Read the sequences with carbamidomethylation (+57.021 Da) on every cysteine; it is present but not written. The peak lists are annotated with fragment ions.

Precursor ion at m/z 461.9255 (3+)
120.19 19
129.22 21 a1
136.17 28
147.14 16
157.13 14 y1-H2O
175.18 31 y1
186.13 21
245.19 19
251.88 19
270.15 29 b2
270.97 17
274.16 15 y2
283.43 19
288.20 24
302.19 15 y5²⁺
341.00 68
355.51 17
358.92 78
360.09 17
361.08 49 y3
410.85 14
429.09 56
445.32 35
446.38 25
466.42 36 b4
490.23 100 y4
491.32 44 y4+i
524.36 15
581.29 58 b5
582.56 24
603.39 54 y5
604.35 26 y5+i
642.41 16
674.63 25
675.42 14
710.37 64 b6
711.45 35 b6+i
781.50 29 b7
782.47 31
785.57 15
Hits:
1. RLPVDEALESVR, 99%
Formula: C59H102N18O20 | Calculated monoisotopic mass: 1382.7518 Da | Precursor error: +2.1 ppm | Matched intensity: 50% | Bonds covered: 9 of 11 | Observed mass: 1382.755 Da | Order not shown by the fragments: R1-L2, P3-V4

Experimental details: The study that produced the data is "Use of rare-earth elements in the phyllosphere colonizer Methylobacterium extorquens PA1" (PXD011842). The sample derives from Methylorubrum extorquens PA1. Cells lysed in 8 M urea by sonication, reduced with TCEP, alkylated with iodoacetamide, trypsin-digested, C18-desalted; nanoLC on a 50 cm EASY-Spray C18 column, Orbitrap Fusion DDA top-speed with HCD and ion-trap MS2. The sample: strain: PA1; material: bacterial cells. Cleavage enzyme: trypsin. How were the spectra acquired? On Orbitrap Fusion, using HCD. Low-resolution MS/MS; allow 0.5 m/z on fragment masses.